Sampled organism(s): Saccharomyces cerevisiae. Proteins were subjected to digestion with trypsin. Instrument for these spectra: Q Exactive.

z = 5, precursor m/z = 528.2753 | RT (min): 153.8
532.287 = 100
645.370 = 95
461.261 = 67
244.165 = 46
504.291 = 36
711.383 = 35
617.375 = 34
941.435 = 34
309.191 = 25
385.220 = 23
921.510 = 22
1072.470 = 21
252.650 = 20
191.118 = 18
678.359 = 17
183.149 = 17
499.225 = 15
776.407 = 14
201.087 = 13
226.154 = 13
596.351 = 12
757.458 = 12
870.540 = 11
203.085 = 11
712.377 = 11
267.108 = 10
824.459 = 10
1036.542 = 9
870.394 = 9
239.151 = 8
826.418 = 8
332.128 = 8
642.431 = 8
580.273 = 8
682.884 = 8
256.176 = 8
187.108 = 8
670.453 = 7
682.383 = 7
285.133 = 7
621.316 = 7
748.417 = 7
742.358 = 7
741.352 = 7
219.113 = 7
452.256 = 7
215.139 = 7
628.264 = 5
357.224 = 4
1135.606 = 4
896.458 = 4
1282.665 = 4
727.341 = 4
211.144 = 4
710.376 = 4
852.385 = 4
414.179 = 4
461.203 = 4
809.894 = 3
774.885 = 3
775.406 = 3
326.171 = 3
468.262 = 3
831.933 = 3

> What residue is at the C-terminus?
K, lysine.

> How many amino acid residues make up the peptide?
Residue count: 22.

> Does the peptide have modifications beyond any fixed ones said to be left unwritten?
No.

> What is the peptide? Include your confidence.
VREFLMAEIEHFVDPLDKSHPK
ID confidence: very strong
Runners-up: none found

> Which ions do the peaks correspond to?
183.149 [int. PL-CO] | 191.118 [y3^2+] | 201.087 [int. AE] | 203.085 [int. MA] | 211.144 [int. PL] | 226.154 [y2-H2O] | 239.151 [b2-NH3] | 244.165 [y2] | 256.176 [b2] | 267.108 [int. EH] | 285.133 [int. HF] | 326.171 [int. DPL] | 332.128 [int. MAE] | 357.224 [a3] | 385.220 [b3] | 414.179 [int. EHF] | 452.256 [y8-H2O^2+] | 461.261 [y8^2+] | 468.262 [y4] | 499.225 [int. HFVD] | 504.291 [a4] | 532.287 [b4] | 596.351 [y5] | 617.375 [a5] | 621.316 [y16^3+] | 645.370 [b5] | 678.359 [int. PLDKSH] | 710.376 [y12^2+] | 711.383 [y6] | 748.417 [a6] | 774.885 [y13^2+] | 776.407 [b6] | 824.459 [y7] | 921.510 [y8] | 1036.542 [y9] | 1135.606 [y10] | 1282.665 [y11]